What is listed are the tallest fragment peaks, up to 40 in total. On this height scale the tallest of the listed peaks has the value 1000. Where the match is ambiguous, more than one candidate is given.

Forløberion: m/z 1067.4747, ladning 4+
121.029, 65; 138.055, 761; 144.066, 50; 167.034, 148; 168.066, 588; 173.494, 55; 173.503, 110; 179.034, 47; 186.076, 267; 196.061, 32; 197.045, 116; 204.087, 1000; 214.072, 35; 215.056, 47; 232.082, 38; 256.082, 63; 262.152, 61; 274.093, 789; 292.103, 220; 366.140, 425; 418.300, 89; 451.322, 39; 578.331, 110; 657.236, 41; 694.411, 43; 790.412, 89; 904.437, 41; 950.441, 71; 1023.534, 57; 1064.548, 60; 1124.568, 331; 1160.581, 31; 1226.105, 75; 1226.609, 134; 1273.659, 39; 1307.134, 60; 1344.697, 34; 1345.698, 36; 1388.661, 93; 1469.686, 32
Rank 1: [TMTpro]-LC[Carbamidomethyl]PDC[Carbamidomethyl]PLLAPLNDSR, glycosylated (about 2222 Da of glycan, composition uncertain)
Chance of being right: 90%
Could also be: nothing close
Neutral mass: 4265.870 Da
Matched peaks:
m/z 138.055: HexNAc fragment oxonium
m/z 144.066: HexNAc fragment oxonium
m/z 168.066: HexNAc-2H2O oxonium
m/z 186.076: HexNAc-H2O oxonium
m/z 204.087: HexNAc oxonium
m/z 262.152: y2
m/z 274.093: NeuAc-H2O oxonium
m/z 292.103: NeuAc oxonium
m/z 366.140: HexHexNAc oxonium
m/z 418.300: b1
m/z 578.331: b2
m/z 657.236: HexHexNAcNeuAc oxonium
m/z 790.412: b4
m/z 950.441: b5
m/z 1124.568: Y1 2+
m/z 1160.581: b7
m/z 1226.105: Y2 2+
m/z 1226.609: Y2 2+ iso1
m/z 1273.659: b8
m/z 1307.134: Y3 2+
m/z 1344.697: b9
m/z 1345.698: b9 iso1

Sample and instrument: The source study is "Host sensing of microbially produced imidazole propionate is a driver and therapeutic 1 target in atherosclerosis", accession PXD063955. The material is from Mus musculus. Cells lysed in 2% SDS/TCEP buffer with protease and phosphatase inhibitors, boiled, clarified; protein digested and analysed by LC-MS/MS on an Orbitrap Fusion, likely isobaric-labelled multiplexes with peptide fractions. Protease: trypsin. Mass spectrometer Orbitrap Fusion, fragmentation HCD.